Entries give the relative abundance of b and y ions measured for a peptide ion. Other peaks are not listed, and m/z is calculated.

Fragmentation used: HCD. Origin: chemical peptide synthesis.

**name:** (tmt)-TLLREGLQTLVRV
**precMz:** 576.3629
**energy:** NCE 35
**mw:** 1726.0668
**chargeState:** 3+
|Peak m/z|Abund|assignment|
|:---|:---|:---|
|118.086|96|y1+|
|274.187|192|y2+|
|331.218|164|b1+|
|357.247|343|b4++|
|373.256|164|y3+|
|421.768|205|b5++|
|444.302|384|b2+|
|450.279|55|b6++|
|486.340|205|y4+|
|506.821|219|b7++|
|570.851|425|b8++|
|585.851|68|y10++|
|587.388|644|y5+|
|621.374|973|b9++|
|642.393|68|y11++|
|677.916|1000|b10++|
|698.935|164|y12++|
|715.446|452|y6+|
|727.451|658|b11++|
|828.530|68|y7+|
|885.552|205|y8+|
|1014.594|192|y9+|

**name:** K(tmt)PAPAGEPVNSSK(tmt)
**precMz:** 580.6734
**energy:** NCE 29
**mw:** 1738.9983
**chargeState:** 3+
|Peak m/z|Abund|assignment|
|:---|:---|:---|
|312.208|70|b4++|
|376.276|80|y1+|
|430.756|1000|y6++|
|440.758|520|b7++|
|455.318|160|b2+|
|463.308|190|y2+|
|489.285|210|b8++|
|526.355|370|b3+|
|538.819|140|b9++|
|550.340|290|y3+|
|607.833|170|y10++|
|639.356|50|b11++|
|664.383|610|y4+|
|694.445|150|b5+|
|751.466|80|b6+|
|763.451|80|y5+|
|860.504|570|y6+|
|880.509|740|b7+|
|1117.605|60|y9+|

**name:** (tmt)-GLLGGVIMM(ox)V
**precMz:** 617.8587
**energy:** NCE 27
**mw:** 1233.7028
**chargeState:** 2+
|Peak m/z|Abund|assignment|
|:---|:---|:---|
|265.122|620|y2+|
|396.162|380|y3+|
|400.276|30|b2+|
|509.246|50|y4+|
|513.360|30|b3+|
|570.381|30|b4+|
|627.403|70|b5+|
|726.471|680|b6+|
|839.555|1000|b7+|
|970.596|450|b8+|
|1117.631|20|b9+|